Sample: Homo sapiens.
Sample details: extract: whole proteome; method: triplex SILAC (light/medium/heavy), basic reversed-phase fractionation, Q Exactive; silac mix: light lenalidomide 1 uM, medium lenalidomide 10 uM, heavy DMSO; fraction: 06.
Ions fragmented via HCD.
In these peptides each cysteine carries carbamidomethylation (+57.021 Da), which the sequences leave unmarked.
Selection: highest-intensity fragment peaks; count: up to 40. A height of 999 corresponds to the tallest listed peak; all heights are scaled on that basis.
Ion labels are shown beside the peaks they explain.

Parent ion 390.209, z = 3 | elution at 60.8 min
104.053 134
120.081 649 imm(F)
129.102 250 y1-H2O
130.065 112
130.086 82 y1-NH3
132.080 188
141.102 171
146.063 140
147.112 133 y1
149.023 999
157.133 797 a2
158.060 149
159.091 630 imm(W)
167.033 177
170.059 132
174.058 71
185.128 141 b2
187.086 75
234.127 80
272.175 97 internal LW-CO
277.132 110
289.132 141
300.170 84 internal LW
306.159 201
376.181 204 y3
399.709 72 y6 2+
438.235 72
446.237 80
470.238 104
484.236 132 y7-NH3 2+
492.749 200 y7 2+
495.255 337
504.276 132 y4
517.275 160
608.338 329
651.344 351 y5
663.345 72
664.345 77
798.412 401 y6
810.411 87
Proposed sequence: ALWFFKNDK (99%)
Formula: C58H81N13O13; Calculated mass: 1167.6077 Da; Backbone bonds with an ion: 6 of 8; Order not shown by the fragments: A1-L2, N7-D8